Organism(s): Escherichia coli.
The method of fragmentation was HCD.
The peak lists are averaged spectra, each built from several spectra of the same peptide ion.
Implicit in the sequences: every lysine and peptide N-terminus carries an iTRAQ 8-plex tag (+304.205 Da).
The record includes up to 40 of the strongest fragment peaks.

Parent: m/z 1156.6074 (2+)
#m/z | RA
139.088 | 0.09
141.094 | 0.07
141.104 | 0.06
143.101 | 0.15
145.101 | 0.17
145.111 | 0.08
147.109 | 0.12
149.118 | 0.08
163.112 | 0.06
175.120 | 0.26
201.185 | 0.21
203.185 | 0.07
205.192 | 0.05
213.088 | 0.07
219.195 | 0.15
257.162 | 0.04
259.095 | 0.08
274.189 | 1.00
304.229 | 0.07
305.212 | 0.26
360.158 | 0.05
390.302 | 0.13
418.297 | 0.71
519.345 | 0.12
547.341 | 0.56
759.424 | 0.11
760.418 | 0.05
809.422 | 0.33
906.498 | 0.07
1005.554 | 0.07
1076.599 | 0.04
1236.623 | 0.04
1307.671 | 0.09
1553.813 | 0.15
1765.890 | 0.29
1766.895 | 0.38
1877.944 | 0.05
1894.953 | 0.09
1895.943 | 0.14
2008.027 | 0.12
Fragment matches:
175.120,y1
274.189,y2
809.422,y7
1236.623,y11
1307.671,y12
1553.813,y14
1765.890,y16
1894.953,y17
418.297,b1
547.341,b2
759.424,b4
906.498,b5
1005.554,b6
1076.599,b7
257.162,y2-NH3
390.302,a1
519.345,a2
213.088,internal-PD
360.158,internal-PDF
305.212,intact tag
760.418,b4 iso1
1766.895,y16 iso1
1895.943,y17 iso1
ID: IEPDFVAAQLDSVFSDVR
Chance of being right: 99%
Modifications: only the fixed ones | Elemental formula: C97[13C]7H162N25[15N]O33 | Monoisotopic mass: 2311.2003 Da | Protein: Hydroxymethylpyrimidine/phosphomethylpyrimidine kinase (thiD, P76422) | Species: Escherichia coli